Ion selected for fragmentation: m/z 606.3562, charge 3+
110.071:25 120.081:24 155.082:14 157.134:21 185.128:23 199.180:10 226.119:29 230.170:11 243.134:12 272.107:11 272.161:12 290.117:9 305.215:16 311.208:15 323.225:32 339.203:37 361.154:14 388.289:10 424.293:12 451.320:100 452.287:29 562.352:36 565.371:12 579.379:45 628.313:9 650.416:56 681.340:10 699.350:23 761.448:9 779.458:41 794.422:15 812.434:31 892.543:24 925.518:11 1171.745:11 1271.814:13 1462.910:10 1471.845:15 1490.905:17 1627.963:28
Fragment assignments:
451.320,y1
579.379,y2
650.416,y3
779.458,y4
892.543,y5
185.128,b2
272.161,b3
628.313,b7
699.350,b8
812.434,b9
925.518,b10
562.352,y2-NH3
761.448,y4-H2O
1171.745,y8-H2O
681.340,b8-H2O
794.422,b9-H2O
157.134,a2
155.082,internal-PG
226.119,internal-APG
243.134,internal-LE
272.107,internal-ASM-H2O
290.117,internal-ASM
339.203,internal-PGAL
361.154,internal-ASMA
452.287,internal-PGALL
565.371,internal-PGALLL
305.215,whole tag
Proposed sequence: IASMAPGALLLEAQK[+304.2071]
Confidence: 0.99
Lower-ranked matches: -
Modified residues: a TMTpro tag on K15; Chemical formula: C75[13C]7H142N18[15N]2O23S; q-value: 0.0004; Protein's organism: Rattus norvegicus

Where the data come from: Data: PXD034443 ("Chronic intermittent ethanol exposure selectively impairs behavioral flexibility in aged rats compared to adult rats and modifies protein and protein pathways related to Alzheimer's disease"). The biological material was derived from Rattus norvegicus. Recorded for this sample: material: hippocampus; time: young adult (8 weeks old at start); tmt mix: ethanol gavage and water gavage rats; fraction: 6. Digestion was done with trypsin. Mass spectrometer: Q Exactive HF.